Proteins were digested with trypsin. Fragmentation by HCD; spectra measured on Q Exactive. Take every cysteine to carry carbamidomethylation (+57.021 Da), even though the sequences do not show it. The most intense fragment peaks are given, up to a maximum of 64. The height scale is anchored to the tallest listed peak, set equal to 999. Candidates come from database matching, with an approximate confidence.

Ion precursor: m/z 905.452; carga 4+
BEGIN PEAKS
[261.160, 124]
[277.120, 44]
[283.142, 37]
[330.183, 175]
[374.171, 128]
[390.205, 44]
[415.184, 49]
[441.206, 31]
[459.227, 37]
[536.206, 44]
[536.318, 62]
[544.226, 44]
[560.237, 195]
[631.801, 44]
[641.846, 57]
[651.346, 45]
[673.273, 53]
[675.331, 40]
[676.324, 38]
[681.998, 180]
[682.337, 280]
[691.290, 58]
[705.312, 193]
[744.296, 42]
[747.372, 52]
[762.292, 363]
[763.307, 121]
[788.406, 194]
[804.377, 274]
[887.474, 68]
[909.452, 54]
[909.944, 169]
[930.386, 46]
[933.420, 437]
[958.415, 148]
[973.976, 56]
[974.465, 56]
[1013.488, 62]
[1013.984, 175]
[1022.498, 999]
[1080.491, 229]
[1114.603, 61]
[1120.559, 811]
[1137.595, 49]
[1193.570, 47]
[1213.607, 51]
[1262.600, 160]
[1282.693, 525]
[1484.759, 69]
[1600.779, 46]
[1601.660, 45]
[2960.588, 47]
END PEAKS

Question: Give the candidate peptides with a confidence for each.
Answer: IFEEDAVEFISVPVPEFADSDPANIVHDFNKK, 0.99

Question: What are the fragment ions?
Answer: b2 (261.160) | internal FE (277.120) | internal PAN (283.142) | internal PEF (374.171) | b3 (390.205) | internal EDAV (415.184) | y4 (536.318) | internal PEFAD (560.237) | y11^2+ (641.846) | y5 (651.346) | y18^3+ (681.998) | y18^3+ isotope (682.337) | b6 (705.312) | y20^3+ (747.372) | y6 (788.406) | b7 (804.377) | y7 (887.474) | y16^2+ (909.452) | b8 (933.420) | y17^2+ (973.976) | y18-18^2+ (1013.488) | y18-17^2+ (1013.984) | y18^2+ (1022.498) | b9 (1080.491) | y9 (1114.603) | y20^2+ (1120.559) | b10 (1193.570) | y22^2+ (1213.607) | b11-18 (1262.600) | y11 (1282.693) | y13 (1484.759)

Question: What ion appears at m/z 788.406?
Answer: m/z: 788.406 | Ion: y6 | Description: the last 6 residues (HDFNKK), charge 1+

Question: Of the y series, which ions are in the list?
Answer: y4, y5, y6, y7, y9, y11, y13, y16, y17, y18, y20 and y22.

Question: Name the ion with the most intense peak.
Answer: At m/z 1022.498: y18^2+, corresponding to the last 18 residues (PEFADSDPANIVHDFNKK), charge 2+.

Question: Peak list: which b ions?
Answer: b2, b3, b6, b7, b8, b9 and b10.